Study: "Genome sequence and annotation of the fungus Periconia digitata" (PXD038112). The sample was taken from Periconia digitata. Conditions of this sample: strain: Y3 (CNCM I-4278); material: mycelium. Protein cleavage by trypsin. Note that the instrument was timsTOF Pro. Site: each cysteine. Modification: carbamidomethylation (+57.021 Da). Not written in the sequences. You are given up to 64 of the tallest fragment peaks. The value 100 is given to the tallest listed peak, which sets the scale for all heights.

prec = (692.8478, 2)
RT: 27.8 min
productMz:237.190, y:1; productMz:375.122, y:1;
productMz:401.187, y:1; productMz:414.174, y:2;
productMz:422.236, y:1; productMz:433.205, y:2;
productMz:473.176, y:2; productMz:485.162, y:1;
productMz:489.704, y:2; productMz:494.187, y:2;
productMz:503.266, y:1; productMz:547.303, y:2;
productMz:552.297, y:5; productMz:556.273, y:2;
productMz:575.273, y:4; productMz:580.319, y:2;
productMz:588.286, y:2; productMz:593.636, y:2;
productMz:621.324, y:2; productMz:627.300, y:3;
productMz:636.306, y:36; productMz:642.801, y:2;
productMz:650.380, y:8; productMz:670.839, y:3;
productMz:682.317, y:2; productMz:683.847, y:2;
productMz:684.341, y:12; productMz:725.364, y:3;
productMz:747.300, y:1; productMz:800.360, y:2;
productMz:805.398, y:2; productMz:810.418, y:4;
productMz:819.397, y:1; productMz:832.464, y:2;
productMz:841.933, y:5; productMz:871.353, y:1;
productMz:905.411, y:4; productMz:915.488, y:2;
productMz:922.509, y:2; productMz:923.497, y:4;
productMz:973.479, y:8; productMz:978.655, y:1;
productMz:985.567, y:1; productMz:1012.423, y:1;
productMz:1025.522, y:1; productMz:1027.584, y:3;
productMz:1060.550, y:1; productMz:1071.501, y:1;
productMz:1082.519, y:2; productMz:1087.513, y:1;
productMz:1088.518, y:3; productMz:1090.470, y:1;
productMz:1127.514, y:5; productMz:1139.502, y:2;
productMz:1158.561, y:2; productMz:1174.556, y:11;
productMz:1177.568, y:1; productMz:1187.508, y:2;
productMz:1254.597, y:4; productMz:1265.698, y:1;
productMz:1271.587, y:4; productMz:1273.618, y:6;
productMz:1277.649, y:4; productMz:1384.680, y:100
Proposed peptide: IPSNYCGLYGLK [confident]
Modifications: only the fixed ones | Theoretical neutral mass: 1383.6857 Da | Mass error: -3.3 ppm | Backbone bonds with an ion: 7 of 11 | Protein: Amidase domain-containing protein (PDIGIT_LOCUS12858, A0A9W4XT52) | Precursor neutral mass: 1383.681 Da
Annotation: prec = 1384.68 | y11^2+ = 636.31 | prec-NH3^2+ = 684.34 | y10 = 1174.56 | y6 = 650.38 | y8 = 973.48 | b8 = 905.41 | y11-NH3 = 1254.60 | y11 = 1271.59 | y7 = 810.42 | b5 = 575.27 | y11-H2O^2+ = 627.30 | prec-H2O^2+ = 683.85 | y9 = 1087.51